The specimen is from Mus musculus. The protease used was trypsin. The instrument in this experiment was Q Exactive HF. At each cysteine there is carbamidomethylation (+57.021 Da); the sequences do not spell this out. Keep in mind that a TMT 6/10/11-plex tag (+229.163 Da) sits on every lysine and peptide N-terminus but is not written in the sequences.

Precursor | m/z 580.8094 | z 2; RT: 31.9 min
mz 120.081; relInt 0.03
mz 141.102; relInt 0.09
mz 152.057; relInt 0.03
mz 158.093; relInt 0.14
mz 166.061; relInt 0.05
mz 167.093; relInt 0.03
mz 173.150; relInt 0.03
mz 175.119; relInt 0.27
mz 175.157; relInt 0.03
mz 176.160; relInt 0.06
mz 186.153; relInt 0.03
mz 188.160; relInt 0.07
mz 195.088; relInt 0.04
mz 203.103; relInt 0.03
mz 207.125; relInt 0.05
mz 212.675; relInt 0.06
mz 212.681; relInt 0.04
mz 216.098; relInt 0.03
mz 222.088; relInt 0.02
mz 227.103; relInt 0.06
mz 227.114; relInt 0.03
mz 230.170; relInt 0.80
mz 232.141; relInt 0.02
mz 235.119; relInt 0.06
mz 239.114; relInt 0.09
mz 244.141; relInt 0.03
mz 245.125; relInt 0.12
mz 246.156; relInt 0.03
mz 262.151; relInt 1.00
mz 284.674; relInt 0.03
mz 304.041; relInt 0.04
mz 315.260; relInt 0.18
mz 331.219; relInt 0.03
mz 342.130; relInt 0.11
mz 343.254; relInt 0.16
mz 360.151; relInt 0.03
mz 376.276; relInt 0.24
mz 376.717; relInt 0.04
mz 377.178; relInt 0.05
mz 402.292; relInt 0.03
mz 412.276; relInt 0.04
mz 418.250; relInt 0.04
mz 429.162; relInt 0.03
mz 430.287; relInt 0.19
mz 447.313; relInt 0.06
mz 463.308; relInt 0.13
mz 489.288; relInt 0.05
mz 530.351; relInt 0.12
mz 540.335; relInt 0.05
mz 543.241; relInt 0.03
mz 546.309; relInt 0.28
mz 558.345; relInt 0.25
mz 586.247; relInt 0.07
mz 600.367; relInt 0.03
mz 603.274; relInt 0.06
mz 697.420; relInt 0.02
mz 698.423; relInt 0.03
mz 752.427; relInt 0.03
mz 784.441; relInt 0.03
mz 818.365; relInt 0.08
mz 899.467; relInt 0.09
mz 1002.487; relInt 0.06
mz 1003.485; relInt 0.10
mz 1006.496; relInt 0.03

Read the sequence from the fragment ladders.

The neutral mass of the precursor (m/z 580.8094, 2+) is 1159.604 Da.

y series, reading in from the C-terminus, initial value water plus a proton (19.018):
y1 175.119: +156.101 = R
y2 262.151: +87.032 = S
y3 377.178: +115.027 = D
y5 603.274: +226.096 = possibly E + P
y7 818.365: +215.091 = possibly N + T, or Q + S
Going from the last y ion to the whole peptide (MH+): 342.25 = L/I with the terminal +229.16

Reading the b ions from the N-terminus, with a proton (1.007) as the start:
b1 343.254: +342.247 = L/I with the terminal +229.16
b2 430.287: +87.033 = S
b3 558.345: +128.058 = Q
b5 784.441: +226.096 = possibly E + P
b6 899.467: +115.026 = D
Subtracting water and the last b ion from MH+: 243.13 = possibly R + S

Reading, N- to C-terminus: LSQ(226.096 Da)DSR (unresolved stretches are given as masses). L is written for L/I.

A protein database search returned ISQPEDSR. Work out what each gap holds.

The gap of 226.096 is PE, calculated 226.095.
Its calculated mass is 1159.604 Da, and the precursor gives 1159.604.

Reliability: firm, 99%
Explained peaks:
- 175.12: y1 +R
- 262.15: y2 +S
- 377.18: y3 +D
- 603.27: y5 +PE
- 818.37: y7 +SQ
- 343.25: b1 +I
- 430.29: b2 +S
- 558.35: b3 +Q
- 784.44: b5 +PE
- 899.47: b6 +D
- 158.09: y1-NH3
- 244.14: y2-H2O
- 245.13: y2-NH3
- 360.15: y3-NH3
- 586.25: y5-NH3
- 412.28: b2-H2O
- 540.34: b3-H2O
- 315.26: a1
- 402.29: a2
- 530.35: a3
- 216.10: int SQ
- 227.10: int PE
- 342.13: int PED
- 429.16: int PEDS
- 230.17: whole tag